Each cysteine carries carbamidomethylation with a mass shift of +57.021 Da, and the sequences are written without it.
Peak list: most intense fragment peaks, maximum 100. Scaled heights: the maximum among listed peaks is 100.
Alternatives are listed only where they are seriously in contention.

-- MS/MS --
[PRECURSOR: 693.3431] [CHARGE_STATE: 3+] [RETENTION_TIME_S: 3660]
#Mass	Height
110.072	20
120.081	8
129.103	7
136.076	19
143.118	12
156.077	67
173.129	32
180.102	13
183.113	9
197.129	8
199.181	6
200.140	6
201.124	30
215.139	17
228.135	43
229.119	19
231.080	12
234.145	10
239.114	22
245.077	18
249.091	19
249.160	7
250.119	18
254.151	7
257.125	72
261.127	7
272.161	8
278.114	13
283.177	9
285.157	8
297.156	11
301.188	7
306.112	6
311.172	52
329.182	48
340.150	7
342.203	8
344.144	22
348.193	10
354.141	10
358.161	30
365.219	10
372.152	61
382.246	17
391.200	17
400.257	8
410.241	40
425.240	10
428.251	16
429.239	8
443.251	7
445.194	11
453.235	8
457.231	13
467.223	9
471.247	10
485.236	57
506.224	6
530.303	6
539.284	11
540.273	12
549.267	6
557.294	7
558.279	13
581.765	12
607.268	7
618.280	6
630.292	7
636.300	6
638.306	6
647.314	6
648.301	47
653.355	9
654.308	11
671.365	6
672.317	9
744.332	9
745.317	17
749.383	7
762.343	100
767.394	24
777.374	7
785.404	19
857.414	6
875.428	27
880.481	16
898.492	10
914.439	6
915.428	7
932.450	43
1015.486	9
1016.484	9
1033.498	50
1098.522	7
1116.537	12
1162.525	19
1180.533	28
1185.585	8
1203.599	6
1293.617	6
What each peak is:
- 156.077: y1 +H
- 257.125: y2 +T
- 372.152: y3 +D
- 485.236: y4 +L
- 648.301: y5 +Y
- 762.343: y6 +N
- 875.428: y7 +I
- 932.450: y8 +G
- 1033.498: y9 +T
- 1180.533: y10 +M(+15.99)
- 1293.617: y11 +I
- 647.314: y11(2+)
- 228.135: b3 +GGL
- 329.182: b4 +T
- 428.251: b5 +V
- 557.294: b6 +E
- 672.317: b7 +D
- 785.404: b8 +L
- 898.492: b9 +I
- 1203.599: b12 +M(+15.99)TG
- 239.114: y2-H2O
- 354.141: y3-H2O
- 467.223: y4-H2O
- 630.292: y5-H2O
- 744.332: y6-H2O
- 745.317: y6-NH3
- 857.414: y7-H2O
- 914.439: y8-H2O
- 915.428: y8-NH3
- 1015.486: y9-H2O
- 1116.537: y10-CH4SO
- 1162.525: y10-H2O
- 581.765: y10-H2O(2+)
- 638.306: y11-H2O(2+)
- 311.172: b4-H2O
- 410.241: b5-H2O
- 539.284: b6-H2O
- 654.308: b7-H2O
- 767.394: b8-H2O
- 880.481: b9-H2O
- 1185.585: b12-H2O
- 200.140: a3
- 301.188: a4
- 400.257: a5
- 173.129: internal-TV-CO
- 183.113: internal-TV-H2O
- 197.129: internal-LT-H2O
- 201.124: internal-TV
- 215.139: internal-LT
- 229.119: internal-VE
- 231.080: internal-M(+15.99)T-H2O
- 245.077: internal-ED
- 249.091: internal-M(+15.99)T
- 250.119: internal-NY-CO
- 254.151: internal-GLT-H2O
- 261.127: internal-IM(+15.99)
- 272.161: internal-GLT
- 278.114: internal-NY
- 285.157: internal-GIN
- 306.112: internal-M(+15.99)TG
- 340.150: internal-EDL-H2O
- 342.203: internal-DLI
- 344.144: internal-VED
- 358.161: internal-EDL
- 391.200: internal-INY
- 443.251: internal-LTVE
- 445.194: internal-TVED
- 457.231: internal-VEDL
- 471.247: internal-EDLI
- 506.224: internal-NYLD
- 110.072: immonium H
- 136.076: immonium Y
- 1016.484: y9-H2O isotope
Sequence: GGLTVEDLIM(+15.99)TGINYLDTH
P(correct): 99%
PTMs: oxidation on M10 | Monoisotopic mass: 2077.0038 Da | Intensity explained: 86% | Backbone bonds with an ion: 16 of 18 | Protein's organism: Homo sapiens

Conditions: The sample was sourced from Homo sapiens. How were the ions fragmented? By HCD.